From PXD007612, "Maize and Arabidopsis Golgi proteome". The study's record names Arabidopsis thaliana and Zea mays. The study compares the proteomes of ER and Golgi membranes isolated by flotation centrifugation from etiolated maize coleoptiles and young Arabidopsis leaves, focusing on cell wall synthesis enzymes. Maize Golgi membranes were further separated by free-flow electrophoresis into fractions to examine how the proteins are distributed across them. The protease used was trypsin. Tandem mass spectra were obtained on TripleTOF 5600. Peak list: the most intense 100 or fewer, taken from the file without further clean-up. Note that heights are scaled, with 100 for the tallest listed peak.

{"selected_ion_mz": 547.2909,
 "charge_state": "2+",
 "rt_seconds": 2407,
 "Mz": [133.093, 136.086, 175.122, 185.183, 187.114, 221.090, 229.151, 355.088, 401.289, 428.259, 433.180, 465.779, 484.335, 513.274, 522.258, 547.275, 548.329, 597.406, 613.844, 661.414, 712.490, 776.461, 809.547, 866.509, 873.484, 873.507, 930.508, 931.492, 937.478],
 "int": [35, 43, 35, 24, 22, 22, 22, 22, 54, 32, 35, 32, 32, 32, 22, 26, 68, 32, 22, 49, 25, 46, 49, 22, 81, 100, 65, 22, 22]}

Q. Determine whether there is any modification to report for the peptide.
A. Yes: oxidation on M6.

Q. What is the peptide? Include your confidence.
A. YGPDLM[Oxidation]LLR [0.99]

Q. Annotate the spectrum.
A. 873.484 y(7)+, 930.508 y(8)+, 401.289 y(3)+, 661.414 y(5)+, 776.461 y(6)+, 175.122 y(1)+, 433.180 b(4)+, 428.259 y(7)-H2O++, 465.779 y(8)++, 484.335 y(4)-CH4SO+, 597.406 y(5)-CH4SO+, 221.090 b(2)+, 866.509 y(8)-CH4SO+

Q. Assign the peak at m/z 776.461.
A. The signal at m/z 776.461 corresponds to y(6)+, namely the last 6 residues (DLMLLR), charge 1+.

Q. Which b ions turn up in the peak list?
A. b2 and b4.

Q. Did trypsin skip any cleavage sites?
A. No missed cleavages.

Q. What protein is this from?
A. indole-2-monooxygenase (CYP71C4, Q43257, Zea mays), residues 99 to 107; the same sequence is also encoded elsewhere (other genes: 2).